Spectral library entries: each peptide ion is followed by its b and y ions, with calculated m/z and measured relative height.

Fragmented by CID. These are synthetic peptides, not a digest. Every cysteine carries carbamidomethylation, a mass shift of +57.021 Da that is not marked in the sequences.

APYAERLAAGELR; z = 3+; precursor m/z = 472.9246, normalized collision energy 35
169.097 | 0.03 [b2]; 288.203 | 0.09 [y2]; 332.160 | 0.03 [b3]; 344.674 | 0.01 [b6 2+]
401.216 | 0.03 [b7 2+]; 403.198 | 0.01 [b4]; 417.246 | 0.19 [y3]; 436.735 | 0.06 [b8 2+]
443.267 | 0.02 [y8 2+]; 507.788 | 0.07 [y9 2+]; 543.307 | 0.21 [y10 2+]; 545.304 | 0.08 [y5]
565.285 | 0.04 [b11 2+]; 616.341 | 0.02 [y6]; 624.838 | 1.00 [y11 2+]; 673.365 | 0.10 [y12 2+]

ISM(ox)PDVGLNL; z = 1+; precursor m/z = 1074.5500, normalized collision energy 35
515.319 | 0.06 [y5]; 560.238 | 0.04 [b5]; 659.307 | 0.26 [b6]; 716.328 | 0.12 [b7]
727.398 | 1.00 [y7]; 829.412 | 0.38 [b8]; 874.434 | 0.21 [y8]; 943.455 | 0.39 [b9]
961.466 | 0.02 [y9]

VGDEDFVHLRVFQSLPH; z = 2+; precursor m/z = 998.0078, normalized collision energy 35
453.246 | 0.03 [y4]; 516.194 | 0.02 [b5]; 581.304 | 0.02 [y5]; 584.791 | 0.01 [b10 2+]
617.346 | 0.01 [y10 2+]; 634.325 | 0.02 [b11 2+]; 663.262 | 0.03 [b6]; 707.859 | 0.01 [b12 2+]
728.373 | 0.05 [y6]; 740.415 | 0.22 [y12 2+]; 762.330 | 0.02 [b7]; 771.889 | 0.09 [b13 2+]
797.928 | 0.07 [y13 2+]; 815.405 | 0.18 [b14 2+]; 827.441 | 0.03 [y7]; 862.449 | 0.45 [y14 2+]
871.947 | 0.29 [b15 2+]; 899.389 | 0.08 [b8]; 919.963 | 0.03 [y15 2+]; 920.473 | 0.21 [b16 2+]
948.474 | 0.03 [y16 2+]; 983.542 | 0.06 [y8]; 1012.473 | 0.07 [b9]; 1096.626 | 0.10 [y9]
1168.575 | 0.06 [b10]; 1233.685 | 0.19 [y10]; 1267.643 | 0.07 [b11]; 1332.754 | 0.04 [y11]
1414.711 | 0.09 [b12]; 1479.822 | 0.03 [y12]; 1542.770 | 0.12 [b13]; 1629.802 | 0.05 [b14]
1742.886 | 1.00 [b15]

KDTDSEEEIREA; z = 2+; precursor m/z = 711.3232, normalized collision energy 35
244.129 | 0.07 [b2]; 345.177 | 0.03 [b3]; 375.199 | 0.26 [y3]; 438.209 | 0.01 [y7 2+]
460.204 | 0.33 [b4]; 467.685 | 0.02 [b8 2+]; 488.283 | 0.59 [y4]; 524.227 | 0.02 [b9 2+]
539.238 | 0.01 [y9 2+]; 547.236 | 0.03 [b5]; 589.762 | 0.02 [y10 2+]; 602.278 | 0.28 [b10 2+]
617.325 | 0.26 [y5]; 647.276 | 0.04 [y11 2+]; 666.799 | 0.30 [b11 2+]; 676.278 | 0.21 [b6]
746.368 | 0.32 [y6]; 805.321 | 0.08 [b7]; 875.411 | 0.20 [y7]; 934.364 | 0.34 [b8]
962.443 | 1.00 [y8]; 1047.448 | 0.17 [b9]; 1077.469 | 0.21 [y9]; 1178.517 | 0.44 [y10]
1203.549 | 0.01 [b10]; 1293.544 | 0.63 [y11]

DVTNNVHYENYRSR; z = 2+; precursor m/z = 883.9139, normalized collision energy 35
262.151 | 0.01 [y2]; 544.236 | 0.03 [b5]; 562.765 | 0.02 [y8 2+]; 581.315 | 0.02 [y4]
612.299 | 0.05 [y9 2+]; 643.305 | 0.04 [b6]; 669.321 | 0.02 [y10 2+]; 695.358 | 0.13 [y5]
726.342 | 0.04 [y11 2+]; 753.342 | 0.02 [b12 2+]; 776.866 | 0.04 [y12 2+]; 780.363 | 0.06 [b7]
796.858 | 0.04 [b13 2+]; 824.401 | 0.04 [y6]; 826.400 | 1.00 [y13 2+]; 943.427 | 0.03 [b8]
987.464 | 0.07 [y7]; 1072.469 | 0.09 [b9]; 1124.523 | 0.06 [y8]; 1186.512 | 0.02 [b10]
1505.677 | 0.02 [b12]; 1592.709 | 0.03 [b13]

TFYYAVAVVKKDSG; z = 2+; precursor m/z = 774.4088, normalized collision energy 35
249.123 | 0.13 [b2]; 366.716 | 0.01 [y7 2+]; 402.235 | 0.02 [y8 2+]; 406.193 | 0.27 [y4]
412.187 | 0.26 [b3]; 451.769 | 0.04 [y9 2+]; 487.287 | 0.04 [y10 2+]; 534.288 | 0.43 [y5]
568.819 | 0.18 [y11 2+]; 571.816 | 0.04 [b10 2+]; 575.250 | 0.08 [b4]; 633.357 | 0.61 [y6]
635.863 | 0.05 [b11 2+]; 646.287 | 0.24 [b5]; 650.351 | 0.78 [y12 2+]; 693.377 | 0.83 [b12 2+]
723.885 | 0.11 [y13 2+]; 732.425 | 0.54 [y7]; 736.893 | 0.22 [b13 2+]; 745.356 | 0.23 [b6]
803.462 | 1.00 [y8]; 816.393 | 0.20 [b7]; 902.531 | 0.65 [y9]; 915.461 | 0.23 [b8]
973.568 | 0.57 [y10]; 1014.529 | 0.20 [b9]; 1136.631 | 0.40 [y11]; 1270.719 | 0.10 [b11]
1299.694 | 0.17 [y12]

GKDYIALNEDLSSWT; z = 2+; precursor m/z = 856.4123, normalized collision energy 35
301.151 | 0.02 [b3]; 306.145 | 0.05 [y2]; 381.213 | 0.02 [b7 2+]; 393.177 | 0.02 [y3]
464.214 | 0.06 [b4]; 480.209 | 0.05 [y4]; 560.269 | 0.02 [b10 2+]; 577.298 | 0.33 [b5]
593.293 | 0.05 [y5]; 648.335 | 0.20 [b6]; 660.328 | 0.05 [b12 2+]; 703.844 | 0.05 [b13 2+]
708.320 | 0.08 [y6]; 761.419 | 0.52 [b7]; 796.883 | 1.00 [b14 2+]; 827.902 | 0.06 [y14 2+]
837.362 | 0.12 [y7]; 875.462 | 0.08 [b8]; 951.405 | 0.26 [y8]; 1004.505 | 0.09 [b9]
1064.490 | 0.15 [y9]; 1119.532 | 0.07 [b10]; 1135.527 | 0.27 [y10]; 1232.616 | 0.15 [b11]
1248.611 | 0.04 [y11]; 1319.648 | 0.13 [b12]; 1406.680 | 0.14 [b13]; 1411.674 | 0.04 [y12]